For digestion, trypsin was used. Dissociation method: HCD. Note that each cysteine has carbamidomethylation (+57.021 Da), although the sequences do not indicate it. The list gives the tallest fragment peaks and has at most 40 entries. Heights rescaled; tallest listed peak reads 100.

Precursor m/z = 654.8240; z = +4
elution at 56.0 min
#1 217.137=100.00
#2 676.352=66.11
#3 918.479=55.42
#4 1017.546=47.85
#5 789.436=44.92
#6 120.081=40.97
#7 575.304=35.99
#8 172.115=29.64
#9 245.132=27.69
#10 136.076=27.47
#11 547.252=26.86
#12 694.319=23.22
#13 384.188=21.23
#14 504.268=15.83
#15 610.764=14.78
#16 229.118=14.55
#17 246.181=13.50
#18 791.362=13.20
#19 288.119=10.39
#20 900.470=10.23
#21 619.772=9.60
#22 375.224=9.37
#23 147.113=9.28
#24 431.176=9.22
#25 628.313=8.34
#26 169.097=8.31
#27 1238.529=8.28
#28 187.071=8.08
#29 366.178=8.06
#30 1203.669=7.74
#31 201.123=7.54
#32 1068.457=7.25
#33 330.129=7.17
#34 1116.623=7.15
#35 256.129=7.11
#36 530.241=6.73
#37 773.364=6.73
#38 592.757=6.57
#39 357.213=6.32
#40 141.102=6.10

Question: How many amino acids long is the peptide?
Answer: The peptide is 24 residues long.

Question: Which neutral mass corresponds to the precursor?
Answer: 2615.267 Da; that is (m/z − 1.00728) times 4.

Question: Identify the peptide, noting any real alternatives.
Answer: MIPASQYFSTGETSVVELTAEEVK (confident)

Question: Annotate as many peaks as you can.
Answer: Imm-F at 120.08, Imm-Y at 136.08, int PA-CO at 141.10, y1 at 147.11, int PA at 169.10, int GE at 187.07, int VE-CO at 201.12, a2 at 217.14, int VE at 229.12, b2 at 245.13, y2 at 246.18, int PAS at 256.13, int TGE at 288.12, int AEE at 330.13, y3-H2O at 357.21, y3 at 375.22, int PASQ at 384.19, int TAEE at 431.18, y4 at 504.27, int PASQY at 547.25, y5 at 575.30, b6 at 628.31, y6 at 676.35, int PASQYF at 694.32, b7-H2O at 773.36, y7 at 789.44, y8-H2O at 900.47, y8 at 918.48, y9 at 1017.55, y10 at 1116.62

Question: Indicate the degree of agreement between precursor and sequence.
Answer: The expected m/z is 654.8242, making the error -0.3 ppm.

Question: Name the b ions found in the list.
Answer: b2 and b6.